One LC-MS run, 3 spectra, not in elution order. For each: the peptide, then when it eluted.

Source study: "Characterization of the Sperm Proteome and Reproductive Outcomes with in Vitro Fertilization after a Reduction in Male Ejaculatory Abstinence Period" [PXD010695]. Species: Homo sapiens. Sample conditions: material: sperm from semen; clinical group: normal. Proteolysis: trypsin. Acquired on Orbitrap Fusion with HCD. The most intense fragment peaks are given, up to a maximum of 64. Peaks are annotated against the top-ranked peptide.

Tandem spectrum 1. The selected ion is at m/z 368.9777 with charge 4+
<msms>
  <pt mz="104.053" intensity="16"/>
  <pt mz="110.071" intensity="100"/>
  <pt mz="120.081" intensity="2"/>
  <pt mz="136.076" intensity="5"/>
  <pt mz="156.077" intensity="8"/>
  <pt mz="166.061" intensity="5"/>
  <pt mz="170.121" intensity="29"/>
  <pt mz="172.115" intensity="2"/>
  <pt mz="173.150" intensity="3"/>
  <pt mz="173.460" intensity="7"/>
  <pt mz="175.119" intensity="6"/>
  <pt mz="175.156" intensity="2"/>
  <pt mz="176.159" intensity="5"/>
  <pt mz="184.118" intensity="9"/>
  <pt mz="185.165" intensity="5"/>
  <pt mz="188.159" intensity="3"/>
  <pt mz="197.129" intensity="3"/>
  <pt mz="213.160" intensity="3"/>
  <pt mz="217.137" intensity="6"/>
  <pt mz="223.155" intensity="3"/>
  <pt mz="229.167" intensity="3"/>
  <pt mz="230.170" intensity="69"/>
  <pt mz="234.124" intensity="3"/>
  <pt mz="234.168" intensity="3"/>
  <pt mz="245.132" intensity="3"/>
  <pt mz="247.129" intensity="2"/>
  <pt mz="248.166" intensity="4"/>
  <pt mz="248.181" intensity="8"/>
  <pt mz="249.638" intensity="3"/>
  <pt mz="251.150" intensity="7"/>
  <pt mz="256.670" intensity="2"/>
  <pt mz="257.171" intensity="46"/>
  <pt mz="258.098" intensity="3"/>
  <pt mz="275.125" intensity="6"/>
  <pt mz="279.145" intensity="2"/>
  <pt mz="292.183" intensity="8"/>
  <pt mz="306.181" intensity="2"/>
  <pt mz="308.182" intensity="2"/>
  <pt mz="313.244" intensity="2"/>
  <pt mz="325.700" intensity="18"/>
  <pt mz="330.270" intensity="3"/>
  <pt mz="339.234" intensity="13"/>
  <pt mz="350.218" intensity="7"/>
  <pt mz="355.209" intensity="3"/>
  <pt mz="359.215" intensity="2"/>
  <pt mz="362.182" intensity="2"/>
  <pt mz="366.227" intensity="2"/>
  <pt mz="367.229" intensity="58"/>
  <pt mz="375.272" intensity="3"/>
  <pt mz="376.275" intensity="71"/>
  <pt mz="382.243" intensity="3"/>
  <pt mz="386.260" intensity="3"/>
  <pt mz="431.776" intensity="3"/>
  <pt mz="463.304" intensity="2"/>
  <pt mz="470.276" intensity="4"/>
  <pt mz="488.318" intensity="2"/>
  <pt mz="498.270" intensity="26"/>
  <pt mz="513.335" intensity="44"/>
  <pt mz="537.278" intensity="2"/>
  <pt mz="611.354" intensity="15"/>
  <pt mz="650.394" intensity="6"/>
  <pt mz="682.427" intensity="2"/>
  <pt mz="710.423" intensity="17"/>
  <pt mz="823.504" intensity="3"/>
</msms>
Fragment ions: 104.053: M immonium; 110.071: H immonium; 184.118: b1++; 185.165: int. IV-CO; 213.160: int. IV; 217.137: int. MI-CO; 223.155: int. IH-CO; 230.170: intact tag; 245.132: int. MI; 247.129: int. HH-CO; 249.638: b2++; 251.150: int. IH; 257.171: y2++; 275.125: int. HH; 306.181: b3++; 325.700: y3++; 339.234: a1; 350.218: int. VIH; 367.229: b1; 376.275: y1; 382.243: y4++; 431.776: y5++; 463.304: int. IVIH; 470.276: a2; 488.318: y6++; 498.270: b2; 513.335: y2; 611.354: b3; 650.394: y3; 682.427: a4; 710.423: b4; 823.504: b5
Ranked matches:
* (tmt)-HMIVIHHK(tmt) (confidence 99%)
Elution time: 12.3 minutes

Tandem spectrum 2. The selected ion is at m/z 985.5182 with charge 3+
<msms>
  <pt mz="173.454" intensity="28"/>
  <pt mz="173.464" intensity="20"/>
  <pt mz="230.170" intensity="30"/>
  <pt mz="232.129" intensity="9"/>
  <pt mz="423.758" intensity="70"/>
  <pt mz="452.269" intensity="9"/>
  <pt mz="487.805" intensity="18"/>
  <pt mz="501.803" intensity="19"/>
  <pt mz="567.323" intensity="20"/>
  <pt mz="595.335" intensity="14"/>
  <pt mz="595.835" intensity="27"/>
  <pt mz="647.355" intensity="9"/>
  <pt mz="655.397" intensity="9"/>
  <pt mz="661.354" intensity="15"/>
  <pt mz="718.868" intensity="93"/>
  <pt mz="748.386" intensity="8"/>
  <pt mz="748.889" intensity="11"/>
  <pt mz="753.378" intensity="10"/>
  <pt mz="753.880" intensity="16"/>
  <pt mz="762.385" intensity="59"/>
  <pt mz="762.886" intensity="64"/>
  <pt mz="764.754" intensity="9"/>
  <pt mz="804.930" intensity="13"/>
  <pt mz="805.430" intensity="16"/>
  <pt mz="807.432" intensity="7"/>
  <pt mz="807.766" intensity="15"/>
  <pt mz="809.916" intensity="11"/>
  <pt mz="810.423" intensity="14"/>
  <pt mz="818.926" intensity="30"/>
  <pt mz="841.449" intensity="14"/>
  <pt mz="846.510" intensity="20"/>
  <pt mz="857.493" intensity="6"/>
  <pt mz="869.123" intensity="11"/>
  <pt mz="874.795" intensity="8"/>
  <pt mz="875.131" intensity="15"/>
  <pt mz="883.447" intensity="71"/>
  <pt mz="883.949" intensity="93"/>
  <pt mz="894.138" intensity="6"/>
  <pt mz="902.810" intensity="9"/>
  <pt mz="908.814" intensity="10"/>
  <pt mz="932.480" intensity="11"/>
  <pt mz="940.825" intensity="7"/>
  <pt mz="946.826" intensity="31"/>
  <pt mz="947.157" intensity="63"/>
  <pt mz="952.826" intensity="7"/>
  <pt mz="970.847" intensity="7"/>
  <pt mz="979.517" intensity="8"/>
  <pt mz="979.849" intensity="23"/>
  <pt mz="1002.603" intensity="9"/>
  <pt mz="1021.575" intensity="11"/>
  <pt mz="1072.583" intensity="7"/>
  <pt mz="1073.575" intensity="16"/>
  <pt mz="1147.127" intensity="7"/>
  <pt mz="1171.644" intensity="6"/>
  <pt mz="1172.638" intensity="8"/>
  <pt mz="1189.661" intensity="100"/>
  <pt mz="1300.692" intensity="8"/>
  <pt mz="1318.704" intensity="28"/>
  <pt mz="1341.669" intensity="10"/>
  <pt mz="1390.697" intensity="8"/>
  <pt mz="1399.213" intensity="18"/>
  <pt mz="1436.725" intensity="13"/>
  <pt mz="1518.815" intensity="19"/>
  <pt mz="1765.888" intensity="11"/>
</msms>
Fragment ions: 230.170: intact tag; 232.129: y2; 423.758: b4++; 452.269: b5++; 501.803: b6++; 567.323: b7++; 595.335: y9++; 595.835: b8++; 655.397: int. EPAK(tmt); 661.354: b9++; 718.868: b10++; 753.378: b11-H2O++; 753.880: b11-H2O++ M+1; 762.385: b11++; 762.886: b11++ M+1; 809.916: b12-H2O++; 810.423: b12-H2O++ M+1; 818.926: b12++; 846.510: b4; 857.493: int. PAK(tmt)ETT; 883.447: b13++; 883.949: b13++ M+1; 979.517: precursor-H2O+++; 979.849: precursor-NH3+++; 1002.603: b6; 1021.575: y7; 1171.644: y9-H2O; 1172.638: y9-H2O M+1; 1189.661: y9; 1300.692: y10-H2O; 1318.704: y10; 1436.725: b10; 1518.815: y12; 1765.888: b13
Ranked matches:
* (tmt)-SGK(tmt)DGVMGMN(deam)SIEPAK(tmt)ETTTNV (confidence 99%)
Elution time: 23.6 minutes

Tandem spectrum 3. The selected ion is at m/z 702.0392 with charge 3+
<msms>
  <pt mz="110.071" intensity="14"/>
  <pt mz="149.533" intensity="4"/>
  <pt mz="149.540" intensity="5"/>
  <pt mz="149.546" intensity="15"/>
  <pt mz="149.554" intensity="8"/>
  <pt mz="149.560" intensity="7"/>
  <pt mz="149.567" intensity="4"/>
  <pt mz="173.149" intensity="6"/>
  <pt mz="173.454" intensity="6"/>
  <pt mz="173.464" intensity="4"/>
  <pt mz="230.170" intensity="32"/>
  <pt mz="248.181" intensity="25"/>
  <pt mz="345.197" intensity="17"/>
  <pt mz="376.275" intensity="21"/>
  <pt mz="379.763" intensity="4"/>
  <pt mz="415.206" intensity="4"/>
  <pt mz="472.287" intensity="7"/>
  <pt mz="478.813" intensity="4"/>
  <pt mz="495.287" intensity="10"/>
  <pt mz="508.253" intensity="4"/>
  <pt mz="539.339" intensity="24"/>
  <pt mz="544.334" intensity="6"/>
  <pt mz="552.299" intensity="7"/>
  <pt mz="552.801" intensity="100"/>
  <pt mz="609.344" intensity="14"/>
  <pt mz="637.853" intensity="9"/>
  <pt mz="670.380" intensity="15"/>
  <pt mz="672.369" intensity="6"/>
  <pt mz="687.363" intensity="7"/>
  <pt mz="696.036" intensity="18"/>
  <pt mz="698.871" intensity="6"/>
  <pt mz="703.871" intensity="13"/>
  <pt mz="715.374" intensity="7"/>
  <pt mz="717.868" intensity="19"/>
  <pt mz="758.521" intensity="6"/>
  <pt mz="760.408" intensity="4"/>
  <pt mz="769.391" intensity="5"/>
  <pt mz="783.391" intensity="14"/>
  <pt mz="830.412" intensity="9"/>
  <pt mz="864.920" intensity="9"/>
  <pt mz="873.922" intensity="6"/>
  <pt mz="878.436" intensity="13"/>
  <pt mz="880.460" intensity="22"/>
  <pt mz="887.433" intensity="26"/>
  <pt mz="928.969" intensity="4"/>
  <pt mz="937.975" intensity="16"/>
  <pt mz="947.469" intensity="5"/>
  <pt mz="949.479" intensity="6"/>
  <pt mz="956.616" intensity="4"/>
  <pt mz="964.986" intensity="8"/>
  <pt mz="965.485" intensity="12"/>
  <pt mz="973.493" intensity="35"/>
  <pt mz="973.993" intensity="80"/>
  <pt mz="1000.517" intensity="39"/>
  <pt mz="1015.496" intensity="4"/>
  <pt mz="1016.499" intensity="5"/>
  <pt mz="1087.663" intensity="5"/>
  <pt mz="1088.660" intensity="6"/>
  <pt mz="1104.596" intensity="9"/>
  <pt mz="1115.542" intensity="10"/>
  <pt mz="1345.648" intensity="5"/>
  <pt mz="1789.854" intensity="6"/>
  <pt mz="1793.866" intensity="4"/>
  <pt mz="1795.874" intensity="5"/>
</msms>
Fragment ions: 230.170: intact tag; 345.197: b1; 376.275: y1; 495.287: b5++; 539.339: y2; 552.801: b6++; 609.344: b7++; 637.853: b8++; 670.380: y3; 696.036: precursor-H2O+++; 717.868: b9++; 783.391: b10++; 830.412: y4; 864.920: b11++; 880.460: y11++; 887.433: y5; 1000.517: y6; 1104.596: b6; 1115.542: y7
Ranked matches:
* (tmt)-N(deam)GK(tmt)TEDLGC(cam)MYK(tmt) (confidence 99%)
Elution time: 21.0 minutes